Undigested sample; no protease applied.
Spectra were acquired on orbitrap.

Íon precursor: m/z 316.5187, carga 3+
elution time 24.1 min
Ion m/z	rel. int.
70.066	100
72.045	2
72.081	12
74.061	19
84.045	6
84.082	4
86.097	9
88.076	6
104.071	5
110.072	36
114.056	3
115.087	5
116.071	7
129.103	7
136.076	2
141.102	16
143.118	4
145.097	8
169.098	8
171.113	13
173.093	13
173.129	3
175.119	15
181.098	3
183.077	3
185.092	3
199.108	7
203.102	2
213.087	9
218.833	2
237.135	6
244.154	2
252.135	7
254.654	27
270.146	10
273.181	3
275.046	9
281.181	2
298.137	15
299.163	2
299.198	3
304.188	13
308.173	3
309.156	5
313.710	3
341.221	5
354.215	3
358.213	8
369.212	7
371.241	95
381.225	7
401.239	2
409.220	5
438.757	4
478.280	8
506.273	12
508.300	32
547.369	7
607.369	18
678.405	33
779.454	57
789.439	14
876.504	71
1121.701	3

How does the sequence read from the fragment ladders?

The neutral mass of the precursor (m/z 316.5187, 3+) is 946.534 Da.

y series, C-terminal end first, starting from the mass of water plus a proton (19.018):
y1 175.119: +156.101 = R
y3 371.241: +196.122 = maybe P + V; order not shown
y4 508.300: +137.059 = H
y5 607.369: +99.069 = V
y6 678.405: +71.036 = A
y7 779.454: +101.049 = T
y8 876.504: +97.050 = P
Subtract the last y ion from the whole peptide (MH+): 71.04 = A

b series, reading in from the N-terminus, initial value a proton (1.007):
b2 169.098: +168.091 = maybe A + P; order not shown
b3 270.146: +101.048 = T

Reading, N- to C-terminus: APTAVH[196.122 Da]R (unresolved stretches are given as masses).

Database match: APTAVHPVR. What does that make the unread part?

196.122: PV, 196.121 by calculation
Total: 946.535 Da calculated, 946.534 Da from the precursor.

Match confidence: very strong
Identified fragments: 70.066 immonium P, 72.081 immonium V, 74.061 immonium T, 110.072 immonium H, 141.102 a2, 143.118 internal AV-CO, 145.097 internal TA-CO, 169.098 b2, 171.113 internal AV, 173.093 internal TA, 175.119 y1, 181.098 internal PT-H2O, 199.108 internal PT, 237.135 internal VH, 252.135 b3-H2O, 254.654 y4(2+), 270.146 b3, 304.188 y5(2+), 308.173 internal AVH, 354.215 y3-NH3, 369.212 internal PTAV, 371.241 y3, 381.225 y7-H2O(2+), 409.220 internal TAVH, 438.757 y8(2+), 506.273 internal PTAVH, 508.300 y4, 607.369 y5, 678.405 y6, 779.454 y7, 876.504 y8